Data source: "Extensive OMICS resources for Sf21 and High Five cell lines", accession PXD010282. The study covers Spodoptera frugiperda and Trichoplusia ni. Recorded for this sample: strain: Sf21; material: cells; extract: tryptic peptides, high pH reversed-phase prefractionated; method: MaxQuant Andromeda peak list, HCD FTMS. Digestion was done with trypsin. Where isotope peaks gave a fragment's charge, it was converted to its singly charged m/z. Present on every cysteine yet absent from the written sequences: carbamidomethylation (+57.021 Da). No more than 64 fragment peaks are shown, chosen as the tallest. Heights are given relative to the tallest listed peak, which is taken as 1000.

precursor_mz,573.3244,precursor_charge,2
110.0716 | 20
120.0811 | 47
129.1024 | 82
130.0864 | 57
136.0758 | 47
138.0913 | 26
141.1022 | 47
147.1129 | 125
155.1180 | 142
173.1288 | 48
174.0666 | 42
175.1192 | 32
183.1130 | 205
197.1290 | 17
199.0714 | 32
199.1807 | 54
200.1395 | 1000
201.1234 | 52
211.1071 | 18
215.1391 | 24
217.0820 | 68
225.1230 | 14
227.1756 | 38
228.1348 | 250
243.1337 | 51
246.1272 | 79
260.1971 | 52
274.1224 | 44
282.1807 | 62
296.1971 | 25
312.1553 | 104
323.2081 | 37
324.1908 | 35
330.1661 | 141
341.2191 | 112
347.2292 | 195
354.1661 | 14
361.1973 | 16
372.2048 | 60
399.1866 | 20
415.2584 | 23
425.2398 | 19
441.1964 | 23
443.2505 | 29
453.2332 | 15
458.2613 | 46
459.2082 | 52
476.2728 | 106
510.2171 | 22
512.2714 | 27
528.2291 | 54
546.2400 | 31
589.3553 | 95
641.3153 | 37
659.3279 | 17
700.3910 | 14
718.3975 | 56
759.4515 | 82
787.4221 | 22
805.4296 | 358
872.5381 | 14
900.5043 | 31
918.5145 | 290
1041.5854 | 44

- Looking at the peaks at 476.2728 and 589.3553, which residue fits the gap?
  The spacing of 113.0825 matches leucine or isoleucine (L/I), whose residue mass is 113.0841.

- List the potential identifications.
  NLLSEIESLK
ID confidence: 0.99

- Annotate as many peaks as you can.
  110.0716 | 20 [unknown]
120.0811 | 47 [unknown]
129.1024 | 82 [y1-H2O]
130.0864 | 57 [y1-NH3]
136.0758 | 47 [unknown]
138.0913 | 26 [unknown]
141.1022 | 47 [unknown]
147.1129 | 125 [y1]
155.1180 | 142 [unknown]
173.1288 | 48 [int. LS-CO]
174.0666 | 42 [unknown]
175.1192 | 32 [unknown]
183.1130 | 205 [int. LS-H2O]
197.1290 | 17 [unknown]
199.0714 | 32 [int. SE-H2O]
199.1807 | 54 [int. LL-CO]
200.1395 | 1000 [a2]
201.1234 | 52 [int. LS]
211.1071 | 18 [b2-NH3]
215.1391 | 24 [int. EI-CO]
217.0820 | 68 [int. SE]
225.1230 | 14 [int. EI-H2O]
227.1756 | 38 [int. LL]
228.1348 | 250 [b2]
243.1337 | 51 [int. EI]
246.1272 | 79 [unknown]
260.1971 | 52 [y2]
274.1224 | 44 [unknown]
282.1807 | 62 [unknown]
296.1971 | 25 [unknown]
312.1553 | 104 [int. LSE-H2O]
323.2081 | 37 [b3-H2O]
324.1908 | 35 [b3-NH3]
330.1661 | 141 [int. LSE]
341.2191 | 112 [b3]
347.2292 | 195 [y3]
354.1661 | 14 [unknown]
361.1973 | 16 [unknown]
372.2048 | 60 [unknown]
399.1866 | 20 [unknown]
415.2584 | 23 [unknown]
425.2398 | 19 [unknown]
441.1964 | 23 [unknown]
443.2505 | 29 [int. LLSE]
453.2332 | 15 [unknown]
458.2613 | 46 [y4-H2O]
459.2082 | 52 [int. SEIE]
476.2728 | 106 [y4]
510.2171 | 22 [unknown]
512.2714 | 27 [unknown]
528.2291 | 54 [unknown]
546.2400 | 31 [unknown]
589.3553 | 95 [y5]
641.3153 | 37 [unknown]
659.3279 | 17 [unknown]
700.3910 | 14 [y6-H2O]
718.3975 | 56 [y6]
759.4515 | 82 [unknown]
787.4221 | 22 [y7-H2O]
805.4296 | 358 [y7]
872.5381 | 14 [unknown]
900.5043 | 31 [y8-H2O]
918.5145 | 290 [y8]
1041.5854 | 44 [unknown]